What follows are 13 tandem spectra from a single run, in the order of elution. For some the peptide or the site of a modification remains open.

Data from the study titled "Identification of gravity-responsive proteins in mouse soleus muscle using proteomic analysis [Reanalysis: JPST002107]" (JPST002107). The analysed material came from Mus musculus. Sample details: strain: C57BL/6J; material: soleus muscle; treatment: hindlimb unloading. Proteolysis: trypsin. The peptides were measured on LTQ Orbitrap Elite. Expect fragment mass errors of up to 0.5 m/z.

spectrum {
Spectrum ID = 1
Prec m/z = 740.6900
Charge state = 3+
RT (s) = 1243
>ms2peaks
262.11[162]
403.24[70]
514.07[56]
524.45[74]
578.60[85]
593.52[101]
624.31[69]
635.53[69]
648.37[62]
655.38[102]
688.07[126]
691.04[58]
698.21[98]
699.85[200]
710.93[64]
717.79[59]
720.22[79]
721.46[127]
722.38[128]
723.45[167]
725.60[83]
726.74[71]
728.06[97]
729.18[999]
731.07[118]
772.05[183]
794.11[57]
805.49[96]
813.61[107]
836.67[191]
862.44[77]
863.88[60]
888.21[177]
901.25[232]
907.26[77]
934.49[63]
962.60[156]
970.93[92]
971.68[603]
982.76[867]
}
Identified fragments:
y2 +SR 262.11
y7 805.49
y8 +E 934.49
y9^2 +L 524.45
y11^2 +AE 624.31
y12^2 +H(+57.02) 721.46
y13^2 +T 772.05
y14^2 +E 836.67
y15^2 +E 901.25
y16^2 +Y 982.76
y16^3 655.38
y17^3 +K 698.21
b16-H2O^2 970.93
b9-H2O^2 or b9-NH3^2 578.60
Candidates, best first:
  QKYEETH(+57.02)AELEASQKESR 60%
  QKYEETHAE(+57.02)LEASQKESR 10%
Positional isomers that this scan does not fully resolve.

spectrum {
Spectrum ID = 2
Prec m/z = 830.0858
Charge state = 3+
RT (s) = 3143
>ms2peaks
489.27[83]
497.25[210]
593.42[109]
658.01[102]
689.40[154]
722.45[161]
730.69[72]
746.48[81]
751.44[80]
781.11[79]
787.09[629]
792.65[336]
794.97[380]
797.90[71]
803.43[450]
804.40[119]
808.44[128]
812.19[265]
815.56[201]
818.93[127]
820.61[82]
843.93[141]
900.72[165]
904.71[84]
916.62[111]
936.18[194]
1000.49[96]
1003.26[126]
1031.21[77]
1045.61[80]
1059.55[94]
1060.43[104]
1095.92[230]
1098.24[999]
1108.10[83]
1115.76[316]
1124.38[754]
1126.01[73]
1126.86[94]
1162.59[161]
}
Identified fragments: no ion series assigned
Candidates, best first: unknown

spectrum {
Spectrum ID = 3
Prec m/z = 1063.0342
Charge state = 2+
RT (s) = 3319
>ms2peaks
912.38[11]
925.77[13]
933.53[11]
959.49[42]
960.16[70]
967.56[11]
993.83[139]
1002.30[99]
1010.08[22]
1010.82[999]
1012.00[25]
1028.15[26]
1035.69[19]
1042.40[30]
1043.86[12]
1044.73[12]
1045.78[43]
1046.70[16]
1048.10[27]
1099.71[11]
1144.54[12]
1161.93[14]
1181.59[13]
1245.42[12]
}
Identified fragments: no ion series assigned
Candidates, best first: unidentified

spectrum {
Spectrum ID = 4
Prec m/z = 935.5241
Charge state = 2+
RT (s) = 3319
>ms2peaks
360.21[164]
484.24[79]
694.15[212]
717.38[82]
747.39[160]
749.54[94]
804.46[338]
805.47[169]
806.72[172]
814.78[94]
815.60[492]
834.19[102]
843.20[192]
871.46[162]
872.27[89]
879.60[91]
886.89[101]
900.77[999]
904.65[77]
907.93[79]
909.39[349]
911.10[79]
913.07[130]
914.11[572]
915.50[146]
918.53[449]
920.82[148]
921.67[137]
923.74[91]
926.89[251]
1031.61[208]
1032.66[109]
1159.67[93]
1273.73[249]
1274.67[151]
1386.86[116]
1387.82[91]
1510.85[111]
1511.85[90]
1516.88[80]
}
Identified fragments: no ion series assigned
Candidates, best first: none found

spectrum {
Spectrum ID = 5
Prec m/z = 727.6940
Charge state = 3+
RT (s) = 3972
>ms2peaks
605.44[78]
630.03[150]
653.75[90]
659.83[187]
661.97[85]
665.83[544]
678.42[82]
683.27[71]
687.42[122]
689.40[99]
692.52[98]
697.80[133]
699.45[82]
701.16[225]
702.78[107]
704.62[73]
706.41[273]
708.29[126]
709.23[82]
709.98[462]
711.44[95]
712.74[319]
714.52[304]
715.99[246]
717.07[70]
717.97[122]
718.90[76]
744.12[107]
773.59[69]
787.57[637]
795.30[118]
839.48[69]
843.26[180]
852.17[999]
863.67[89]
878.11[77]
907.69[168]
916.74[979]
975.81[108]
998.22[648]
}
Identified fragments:
y10^2 630.03
y11^2 +D 687.42
y12^2 +L 744.12
y14^2 +ES 852.17
y15^2 +E 916.74
y16^2 +Y 998.22
y16^3 665.83
b12^2 697.80
y6 or y13^2 787.57
Candidates, best first:
  N(+0.98)AYEESLDQLETLKRENK 55%
  NAYEESLDQLETLKREN(+0.98)K 20%
Positional isomers that this scan does not fully resolve.

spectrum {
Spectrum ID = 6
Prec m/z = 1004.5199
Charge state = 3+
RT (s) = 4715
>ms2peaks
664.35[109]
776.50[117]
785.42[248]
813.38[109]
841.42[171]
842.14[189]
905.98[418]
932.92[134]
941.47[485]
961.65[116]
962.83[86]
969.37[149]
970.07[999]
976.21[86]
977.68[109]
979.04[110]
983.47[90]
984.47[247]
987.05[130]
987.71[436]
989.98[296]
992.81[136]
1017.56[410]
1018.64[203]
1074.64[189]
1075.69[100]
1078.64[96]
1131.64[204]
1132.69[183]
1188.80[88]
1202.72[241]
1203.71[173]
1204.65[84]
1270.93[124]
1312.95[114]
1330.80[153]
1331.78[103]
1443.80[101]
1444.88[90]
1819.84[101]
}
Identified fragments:
y10 1017.56
y11 +N 1131.64
y12 +A 1202.72
y13 +Q 1330.80
y14 +I 1443.80
b12^2 664.35
b17^2 941.47
b15^2 or a8 841.42
y10 iso1 1018.64
y11 iso1 1132.69
y12 iso1 1203.71
y13 iso1 1331.78
y14 iso1 1444.88
Candidates, best first:
  (+57.02)-KDQTPGKGTLEDQIIQANPALEAFGNAK 20%
  K(+57.02)DQTPGKGTLEDQIIQANPALEAFGNAK 5%
  KDQTPGK(+57.02)GTLEDQIIQANPALEAFGNAK 5%
Positional isomers that this scan does not fully resolve.

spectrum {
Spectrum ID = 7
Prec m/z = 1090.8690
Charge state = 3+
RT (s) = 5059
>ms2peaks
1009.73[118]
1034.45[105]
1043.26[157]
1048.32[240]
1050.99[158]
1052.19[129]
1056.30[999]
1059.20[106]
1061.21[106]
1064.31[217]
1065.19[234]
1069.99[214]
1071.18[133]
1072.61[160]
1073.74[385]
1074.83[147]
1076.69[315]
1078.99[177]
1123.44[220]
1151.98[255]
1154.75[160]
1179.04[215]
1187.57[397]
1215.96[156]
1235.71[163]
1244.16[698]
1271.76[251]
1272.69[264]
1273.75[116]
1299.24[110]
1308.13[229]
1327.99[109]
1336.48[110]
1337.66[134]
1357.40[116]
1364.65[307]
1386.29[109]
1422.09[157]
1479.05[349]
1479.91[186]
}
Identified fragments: no ion series assigned
Candidates, best first: not identified

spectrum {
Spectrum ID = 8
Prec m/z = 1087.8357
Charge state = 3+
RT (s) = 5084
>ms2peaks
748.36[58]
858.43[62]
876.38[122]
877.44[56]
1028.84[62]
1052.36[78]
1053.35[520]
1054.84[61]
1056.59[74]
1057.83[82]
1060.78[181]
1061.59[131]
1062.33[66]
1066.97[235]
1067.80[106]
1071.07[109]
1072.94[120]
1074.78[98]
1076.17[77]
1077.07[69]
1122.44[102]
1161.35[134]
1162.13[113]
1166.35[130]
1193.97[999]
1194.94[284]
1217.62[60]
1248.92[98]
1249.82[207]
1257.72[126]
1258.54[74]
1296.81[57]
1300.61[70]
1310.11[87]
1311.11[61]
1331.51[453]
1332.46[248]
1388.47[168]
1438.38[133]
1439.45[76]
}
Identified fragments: no ion series assigned
Candidates, best first: unidentified

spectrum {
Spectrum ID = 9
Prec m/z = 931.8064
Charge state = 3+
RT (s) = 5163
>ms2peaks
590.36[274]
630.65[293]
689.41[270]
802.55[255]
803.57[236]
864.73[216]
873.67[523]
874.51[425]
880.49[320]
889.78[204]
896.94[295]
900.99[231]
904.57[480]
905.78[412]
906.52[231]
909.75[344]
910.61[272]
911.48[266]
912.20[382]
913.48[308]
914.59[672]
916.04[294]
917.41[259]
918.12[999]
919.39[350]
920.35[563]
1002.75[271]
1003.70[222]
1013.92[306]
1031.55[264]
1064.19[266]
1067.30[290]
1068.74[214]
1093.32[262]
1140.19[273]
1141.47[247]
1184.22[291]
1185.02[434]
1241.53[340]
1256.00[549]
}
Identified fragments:
y5 590.36
y6 +V 689.41
y7 +L 802.55
y8 +A 873.67
y9 +E 1002.75
y11^2 +EK 630.65
y20^2 1140.19
Candidates, best first:
  (+43.01)-LQTESGEFSRQLDEKEALVSQLSR 35%

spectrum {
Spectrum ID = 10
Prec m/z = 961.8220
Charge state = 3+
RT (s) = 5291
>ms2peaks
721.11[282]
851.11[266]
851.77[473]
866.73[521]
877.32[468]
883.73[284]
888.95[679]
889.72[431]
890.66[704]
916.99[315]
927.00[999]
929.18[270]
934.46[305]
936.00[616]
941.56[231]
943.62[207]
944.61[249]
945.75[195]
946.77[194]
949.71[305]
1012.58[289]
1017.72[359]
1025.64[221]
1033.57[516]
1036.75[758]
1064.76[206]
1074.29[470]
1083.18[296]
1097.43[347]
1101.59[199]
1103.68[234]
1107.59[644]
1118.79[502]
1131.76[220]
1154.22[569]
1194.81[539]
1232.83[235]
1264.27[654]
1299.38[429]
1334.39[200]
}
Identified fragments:
y10 1017.72
y11 +N 1131.76
b13^2 721.11
b16^2 +IQA 877.32
b17^2 +N 934.46
y19-H2O^2 1012.58
y24-H2O^2 1232.83
Candidates, best first:
  (+57.02)-DQTPGKGTLEDQIIQANPALEAFGNAK 25%

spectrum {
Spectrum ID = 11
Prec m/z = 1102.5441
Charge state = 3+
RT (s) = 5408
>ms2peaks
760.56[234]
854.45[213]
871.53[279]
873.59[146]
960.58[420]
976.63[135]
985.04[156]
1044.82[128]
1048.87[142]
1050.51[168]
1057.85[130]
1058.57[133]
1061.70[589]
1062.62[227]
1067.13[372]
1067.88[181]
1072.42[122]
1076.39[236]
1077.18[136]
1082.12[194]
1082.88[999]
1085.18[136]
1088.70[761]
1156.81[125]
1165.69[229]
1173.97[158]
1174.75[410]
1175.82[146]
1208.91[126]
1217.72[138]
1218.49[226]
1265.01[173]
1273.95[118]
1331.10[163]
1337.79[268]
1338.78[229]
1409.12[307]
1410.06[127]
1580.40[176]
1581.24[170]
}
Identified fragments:
y7 760.56
y8 +L 873.59
y9 +S 960.58
y10 +T 1061.70
y11 +L 1174.75
y12 +Y 1337.79
y23^2 1218.49
b7 871.53
b18^2 985.04
b21^2 +YLT 1173.97
b24^2 +SLN 1331.10
y11-H2O 1156.81
b7-NH3 854.45
b23^2 or y24-H2O^2 1273.95
b29^2 or y29-H2O^2 1580.40
y10 iso1 1062.62
y11 iso1 1175.82
y12 iso1 1338.78
Candidates, best first:
  QREEQAEPDGTEVADK(+43.01)AAYLTSLNSADLLK 35%

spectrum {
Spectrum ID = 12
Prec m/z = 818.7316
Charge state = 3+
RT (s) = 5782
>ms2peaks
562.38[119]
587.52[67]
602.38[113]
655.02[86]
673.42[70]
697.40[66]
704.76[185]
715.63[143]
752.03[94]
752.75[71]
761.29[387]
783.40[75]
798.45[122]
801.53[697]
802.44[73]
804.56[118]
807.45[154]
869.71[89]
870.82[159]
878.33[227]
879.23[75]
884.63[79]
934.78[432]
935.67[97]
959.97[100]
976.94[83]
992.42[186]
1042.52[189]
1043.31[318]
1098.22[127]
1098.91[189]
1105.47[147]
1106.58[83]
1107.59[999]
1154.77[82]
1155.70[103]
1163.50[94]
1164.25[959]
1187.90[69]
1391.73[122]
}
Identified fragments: no ion series assigned
Candidates, best first: not identified

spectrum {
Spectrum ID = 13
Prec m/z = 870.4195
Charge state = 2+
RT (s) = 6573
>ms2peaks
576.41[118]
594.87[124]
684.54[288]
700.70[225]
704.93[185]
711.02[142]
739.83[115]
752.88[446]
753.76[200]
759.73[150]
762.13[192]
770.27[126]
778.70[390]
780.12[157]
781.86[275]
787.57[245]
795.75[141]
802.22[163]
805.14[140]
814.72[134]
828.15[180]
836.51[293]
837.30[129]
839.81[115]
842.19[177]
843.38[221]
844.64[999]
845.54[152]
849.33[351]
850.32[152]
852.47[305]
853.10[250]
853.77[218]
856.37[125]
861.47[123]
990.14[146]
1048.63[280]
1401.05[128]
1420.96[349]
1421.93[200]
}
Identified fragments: no ion series assigned
Candidates, best first: none found